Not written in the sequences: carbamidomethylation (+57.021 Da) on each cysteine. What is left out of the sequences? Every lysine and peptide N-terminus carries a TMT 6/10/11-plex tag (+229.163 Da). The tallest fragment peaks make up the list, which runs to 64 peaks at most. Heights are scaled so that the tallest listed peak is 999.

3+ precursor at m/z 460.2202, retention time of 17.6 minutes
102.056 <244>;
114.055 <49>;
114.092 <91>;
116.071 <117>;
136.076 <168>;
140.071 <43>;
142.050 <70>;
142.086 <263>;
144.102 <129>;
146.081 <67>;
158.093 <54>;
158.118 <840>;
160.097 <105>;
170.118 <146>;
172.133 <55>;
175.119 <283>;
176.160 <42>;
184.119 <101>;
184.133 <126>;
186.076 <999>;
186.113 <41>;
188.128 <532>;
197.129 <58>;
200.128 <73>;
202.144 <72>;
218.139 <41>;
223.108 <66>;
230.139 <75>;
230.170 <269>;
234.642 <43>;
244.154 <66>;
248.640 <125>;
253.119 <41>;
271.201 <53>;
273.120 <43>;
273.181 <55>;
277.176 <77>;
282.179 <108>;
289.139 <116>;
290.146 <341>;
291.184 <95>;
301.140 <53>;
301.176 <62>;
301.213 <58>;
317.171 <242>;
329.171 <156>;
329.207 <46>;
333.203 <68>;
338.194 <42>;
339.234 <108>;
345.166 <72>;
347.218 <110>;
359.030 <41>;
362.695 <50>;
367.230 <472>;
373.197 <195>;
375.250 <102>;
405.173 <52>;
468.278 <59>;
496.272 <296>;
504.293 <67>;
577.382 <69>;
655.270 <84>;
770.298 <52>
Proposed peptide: HEIDSYDDR
Match confidence: almost certain, 99%
Alternatives: none in contention
PTMs: only the fixed ones; Calculated mass: 1377.6364 Da; Error: +1.7 ppm; Backbone bonds with an ion: 7 of 8; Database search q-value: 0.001; Organism: Mus musculus; Residues the ladder does not order: S5-Y6
What each peak is: {"102.06": "immonium E", "136.08": "immonium Y", "158.09": "y1-17", "175.12": "y1", "184.12": "b1^2", "230.17": "whole tag", "248.64": "b2^2", "273.12": "y2-17", "290.15": "y2", "339.23": "a1", "362.70": "b4^2", "367.23": "b1", "405.17": "y3", "468.28": "a2", "496.27": "b2", "655.27": "y5", "770.30": "y6"}

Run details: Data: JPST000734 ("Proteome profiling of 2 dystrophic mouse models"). The analysed material came from Mus musculus. Recorded for this sample: strain: C57BL/6 background; material: tibialis anterior muscle; health: mixed: healthy and Duchenne muscular dystrophy models; multiplexed genotypes: wild type, mdx, mdx52 (3 mice each); fraction: IEF fraction 29. Enzyme: trypsin. MS/MS on Q Exactive, fragmentation by HCD.